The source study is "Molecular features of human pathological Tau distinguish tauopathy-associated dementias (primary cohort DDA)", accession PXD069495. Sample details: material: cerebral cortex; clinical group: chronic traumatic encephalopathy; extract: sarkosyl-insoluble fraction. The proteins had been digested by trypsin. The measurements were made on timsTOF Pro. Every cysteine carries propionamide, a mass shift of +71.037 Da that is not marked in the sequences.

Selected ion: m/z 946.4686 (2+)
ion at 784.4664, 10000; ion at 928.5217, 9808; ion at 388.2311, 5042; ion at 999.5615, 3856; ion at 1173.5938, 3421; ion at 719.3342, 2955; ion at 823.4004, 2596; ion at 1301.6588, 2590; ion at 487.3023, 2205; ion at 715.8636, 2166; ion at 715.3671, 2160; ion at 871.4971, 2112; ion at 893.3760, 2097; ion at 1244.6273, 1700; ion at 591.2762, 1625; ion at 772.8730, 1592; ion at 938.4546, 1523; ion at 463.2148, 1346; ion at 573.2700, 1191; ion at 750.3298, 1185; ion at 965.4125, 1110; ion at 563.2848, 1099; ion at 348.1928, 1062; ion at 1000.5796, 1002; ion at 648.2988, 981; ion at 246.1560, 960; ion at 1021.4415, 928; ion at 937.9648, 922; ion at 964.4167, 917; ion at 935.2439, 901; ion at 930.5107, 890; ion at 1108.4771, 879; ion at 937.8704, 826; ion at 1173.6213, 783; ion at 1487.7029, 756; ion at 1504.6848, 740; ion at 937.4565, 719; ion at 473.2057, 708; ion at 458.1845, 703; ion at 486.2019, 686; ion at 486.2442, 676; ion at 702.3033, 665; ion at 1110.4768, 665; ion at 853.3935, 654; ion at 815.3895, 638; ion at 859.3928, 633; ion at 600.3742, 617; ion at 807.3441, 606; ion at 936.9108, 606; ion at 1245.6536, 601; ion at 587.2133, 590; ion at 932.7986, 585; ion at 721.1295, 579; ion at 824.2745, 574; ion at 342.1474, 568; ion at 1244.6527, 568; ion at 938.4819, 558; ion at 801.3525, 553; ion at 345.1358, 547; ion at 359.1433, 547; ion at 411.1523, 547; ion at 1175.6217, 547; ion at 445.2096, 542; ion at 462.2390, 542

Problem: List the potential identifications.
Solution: FVTDQGACAGSPSLVAAAR - 99%

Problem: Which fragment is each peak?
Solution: y2 = 246.1560; y4 = 388.2311; y5 = 487.3023; y6 = 600.3742; y8 = 784.4664; y9 = 871.4971; y10 = 928.5217; y11 = 999.5615; y12 = 1173.5938; y13 = 1244.6527; y14 = 1301.6588; y15^2 = 715.3671; y16^2 = 772.8730; y17^2 = 823.4004; b3 = 348.1928; b4 = 463.2148; b5 = 591.2762; b6 = 648.2988; b7 = 719.3342; b8 = 893.3760; b9 = 964.4167; b10 = 1021.4415; b11 = 1108.4771; b15 = 1504.6848; b4-H2O = 445.2096; b5-H2O = 573.2700; b7-NH3 = 702.3033; b15-NH3 = 1487.7029; a5 = 563.2848; p-H2O^2 = 937.4565; p-NH3^2 = 937.9648; y15^2 isotope = 715.8636; b9 isotope = 965.4125; y13 isotope = 1245.6536